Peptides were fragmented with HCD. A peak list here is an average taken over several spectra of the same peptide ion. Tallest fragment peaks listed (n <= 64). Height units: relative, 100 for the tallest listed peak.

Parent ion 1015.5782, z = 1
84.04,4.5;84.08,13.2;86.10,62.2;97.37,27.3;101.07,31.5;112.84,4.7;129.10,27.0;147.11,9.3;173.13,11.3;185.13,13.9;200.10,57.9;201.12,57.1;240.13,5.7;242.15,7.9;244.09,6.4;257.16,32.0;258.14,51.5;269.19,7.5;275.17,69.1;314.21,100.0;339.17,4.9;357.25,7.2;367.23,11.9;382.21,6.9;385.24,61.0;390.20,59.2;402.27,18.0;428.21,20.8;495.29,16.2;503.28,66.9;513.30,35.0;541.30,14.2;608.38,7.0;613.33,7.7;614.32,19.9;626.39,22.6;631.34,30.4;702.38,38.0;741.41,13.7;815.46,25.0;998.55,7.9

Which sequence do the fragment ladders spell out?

A neutral mass of 1014.571 Da follows from the precursor at m/z 1015.5782 with charge 1+.

y fragments, read from the C-terminus, starting with one water and one proton (19.018):
y1 147.11: +128.09 = K
y2 275.17: +128.06 = Q
y3 390.20: +115.03 = D
y4 503.28: +113.08 = L/I
y5 631.34: +128.06 = Q
y6 702.38: +71.04 = A
y7 815.46: +113.08 = L/I
Difference between MH+ and the last y ion: 200.12 = possibly L/I + S, or T + V

Start at 1.007 (a proton) and follow the b series from the N-terminus:
b2 201.12: +200.11 = possibly L/I + S, or T + V
b3 314.21: +113.09 = L/I
b4 385.24: +71.03 = A
b5 513.30: +128.06 = Q
b6 626.39: +113.09 = L/I
b7 741.41: +115.02 = D
From the end of the b ladder to the whole peptide (MH+, less water): 256.16 = possibly K + Q

Partial sequence: [200.11 Da]LAQLDQK. L = Leu or Ile.

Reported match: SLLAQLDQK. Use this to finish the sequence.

SL accounts for the 200.11 gap (calc. 200.116).
Calculated mass 1014.571 Da; observed 1014.571 Da.

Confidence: secure
Explained peaks:
- 84.04: imm. Q-NH3
- 84.08: imm. K-NH3
- 86.10: imm. L/I
- 101.07: imm. Q
- 129.10: y1-H2O
- 147.11: y1
- 173.13: a2
- 185.13: int. LA
- 200.10: int. AQ
- 201.12: b2
- 242.15: int. QL
- 244.09: int. DQ
- 257.16: y2-H2O
- 275.17: y2
- 314.21: b3
- 357.25: a4
- 367.23: b4-H2O
- 385.24: b4
- 390.20: y3
- 428.21: int. AQLD
- 495.29: b5-H2O
- 503.28: y4
- 513.30: b5
- 608.38: b6-H2O
- 613.33: y5-H2O
- 614.32: y5-NH3
- 626.39: b6
- 631.34: y5
- 702.38: y6
- 741.41: b7
- 815.46: y7
- 998.55: precursor-NH3